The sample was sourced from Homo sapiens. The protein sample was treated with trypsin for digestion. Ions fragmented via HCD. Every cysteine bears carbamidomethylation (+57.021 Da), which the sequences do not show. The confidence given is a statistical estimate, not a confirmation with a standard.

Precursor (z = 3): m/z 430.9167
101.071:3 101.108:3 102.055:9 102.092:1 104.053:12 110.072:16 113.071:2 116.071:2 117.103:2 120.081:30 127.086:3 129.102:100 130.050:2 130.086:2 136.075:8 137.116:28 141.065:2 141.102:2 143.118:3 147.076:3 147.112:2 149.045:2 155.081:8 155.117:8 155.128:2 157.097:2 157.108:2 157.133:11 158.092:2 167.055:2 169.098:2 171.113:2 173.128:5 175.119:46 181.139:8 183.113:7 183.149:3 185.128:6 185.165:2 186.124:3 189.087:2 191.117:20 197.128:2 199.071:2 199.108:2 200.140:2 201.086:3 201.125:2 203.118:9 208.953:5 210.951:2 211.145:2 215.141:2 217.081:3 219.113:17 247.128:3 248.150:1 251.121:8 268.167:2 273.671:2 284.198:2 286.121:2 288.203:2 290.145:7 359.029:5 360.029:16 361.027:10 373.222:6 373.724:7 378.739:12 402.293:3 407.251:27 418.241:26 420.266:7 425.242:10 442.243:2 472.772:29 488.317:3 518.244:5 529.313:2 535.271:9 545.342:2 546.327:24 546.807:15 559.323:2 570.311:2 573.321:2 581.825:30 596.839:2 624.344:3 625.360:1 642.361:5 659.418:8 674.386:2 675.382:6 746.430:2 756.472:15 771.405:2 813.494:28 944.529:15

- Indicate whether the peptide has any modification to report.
  Nope.

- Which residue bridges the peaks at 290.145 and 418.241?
  Between the peaks lies a gap of 128.096, matching lysine (K), for which the residue mass is 128.095.

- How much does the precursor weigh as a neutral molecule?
  The calculation (m/z − 1.00728) × 3 returns 1289.728 Da.

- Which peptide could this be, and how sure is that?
  KAFMGPLKKDR
Match probability: 0.99

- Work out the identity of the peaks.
  101.108: a1, 104.053: imm M, 120.081: imm F, 127.086: internal-GP-CO, 155.081: internal-GP, 157.108: y1-H2O, 158.092: y1-NH3, 175.119: y1, 183.113: b2-NH3, 183.149: internal-PL-CO, 191.117: internal-AF-CO, 200.140: b2, 211.145: internal-PL, 219.113: internal-AF, 268.167: internal-GPL, 273.671: y4++, 286.121: internal-MGP, 290.145: y2, 378.739: y6++, 407.251: y7++, 418.241: y3, 425.242: p-NH3+++, 472.772: y8++, 518.244: b5-NH3, 529.313: y4-NH3, 535.271: b5, 581.825: y10++, 659.418: y5, 756.472: y6, 813.494: y7, 944.529: y8

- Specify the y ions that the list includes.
  y1, y2, y3, y4, y5, y6, y7, y8 and y10.

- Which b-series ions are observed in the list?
  b2 and b5.

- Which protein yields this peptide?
  Large ribosomal subunit protein uL3 (RPL3, P39023), residues 386 to 396.

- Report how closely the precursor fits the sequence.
  The m/z should be 430.9165 in theory, so the error is +0.4 ppm.